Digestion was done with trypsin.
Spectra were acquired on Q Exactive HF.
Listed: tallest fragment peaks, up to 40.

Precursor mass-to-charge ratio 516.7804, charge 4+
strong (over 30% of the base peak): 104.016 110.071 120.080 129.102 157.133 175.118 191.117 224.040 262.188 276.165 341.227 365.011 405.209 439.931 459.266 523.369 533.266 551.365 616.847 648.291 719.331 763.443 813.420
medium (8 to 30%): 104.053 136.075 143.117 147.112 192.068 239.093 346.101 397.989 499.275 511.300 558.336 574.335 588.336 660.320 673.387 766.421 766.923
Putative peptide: ALRPLPDKFHGLADQETR [secure]
Molecular formula: C91H146N28O27
Calculated monoisotopic mass: 2063.0912 Da
Precursor error: +0.6 ppm
Bond coverage: 11 of 17
Neutral mass: 2063.092 Da
Order taken from the database: A1-R3, P4-L5, P6-D7, K8-H10
Annotation:
110.071	imm(H)
120.080	imm(F)
157.133	a2
175.118	y1
276.165	y2
341.227	b3
405.209	y3
523.369	a5
533.266	y4
551.365	b5
588.336	b10++
616.847	b11++
648.291	y5
673.387	b12++
719.331	y6
763.443	b7
766.421	b14++
766.923	b14++ 13C